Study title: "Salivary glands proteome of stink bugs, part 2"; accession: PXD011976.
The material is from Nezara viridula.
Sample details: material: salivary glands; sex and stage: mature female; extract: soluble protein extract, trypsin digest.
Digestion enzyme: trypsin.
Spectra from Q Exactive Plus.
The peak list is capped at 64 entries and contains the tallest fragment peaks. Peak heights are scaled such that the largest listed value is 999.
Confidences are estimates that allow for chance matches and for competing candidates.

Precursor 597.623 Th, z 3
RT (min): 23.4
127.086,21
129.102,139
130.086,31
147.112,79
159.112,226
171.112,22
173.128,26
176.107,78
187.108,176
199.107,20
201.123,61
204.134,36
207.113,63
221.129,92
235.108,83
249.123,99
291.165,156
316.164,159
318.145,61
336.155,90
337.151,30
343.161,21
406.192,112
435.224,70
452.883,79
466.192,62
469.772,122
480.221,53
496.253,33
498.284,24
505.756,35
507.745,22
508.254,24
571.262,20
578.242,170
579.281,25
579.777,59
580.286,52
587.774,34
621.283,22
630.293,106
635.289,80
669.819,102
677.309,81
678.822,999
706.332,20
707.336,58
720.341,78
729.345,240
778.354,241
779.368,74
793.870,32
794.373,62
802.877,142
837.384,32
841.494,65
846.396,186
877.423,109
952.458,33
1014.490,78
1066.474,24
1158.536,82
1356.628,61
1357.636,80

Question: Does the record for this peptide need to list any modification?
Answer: None.

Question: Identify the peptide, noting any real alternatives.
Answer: VSFTPTGSHVTVGDDSGK
Confidence: 99%
Other contenders: -

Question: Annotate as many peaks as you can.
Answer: 147.112: y1 | 204.134: y2 | 291.165: y3 | 406.192: y4 | 578.242: y6 | 677.309: y7 | 778.354: y8 | 877.423: y9 | 1014.490: y10 | 507.745: y10^2+ | 1158.536: y12 | 579.777: y12^2+ | 630.293: y13^2+ | 1356.628: y14 | 678.822: y14^2+ | 729.345: y15^2+ | 802.877: y16^2+ | 846.396: y17^2+ | 187.108: b2 | 435.224: b4 | 794.373: b16^2+ | 129.102: y1-H2O | 130.086: y1-NH3 | 571.262: y12-NH3^2+ | 669.819: y14-H2O^2+ | 720.341: y15-H2O^2+ | 793.870: y16-H2O^2+ | 837.384: y17-H2O^2+ | 316.164: b3-H2O | 159.112: a2 | 171.112: internal TP-CO | 173.128: internal VT-CO | 199.107: internal TP | 201.123: internal VT | 207.113: internal SF-CO | 221.129: internal FT-CO | 235.108: internal SF | 249.123: internal FT | 318.145: internal SFT-H2O | 336.155: internal SFT | 343.161: internal PTGS | 480.221: internal PTGSH | 1357.636: y14 M+1

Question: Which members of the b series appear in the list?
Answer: b2, b4 and b16.

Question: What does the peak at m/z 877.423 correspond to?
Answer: The peak at m/z 877.423 belongs to y9, i.e. the last 9 residues (VTVGDDSGK), charge 1+.

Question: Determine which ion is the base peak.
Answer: The ion observed at m/z 678.822 is y14^2+. It represents the last 14 residues (PTGSHVTVGDDSGK), charge 2+.

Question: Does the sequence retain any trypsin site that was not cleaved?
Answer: Missed cleavages: none.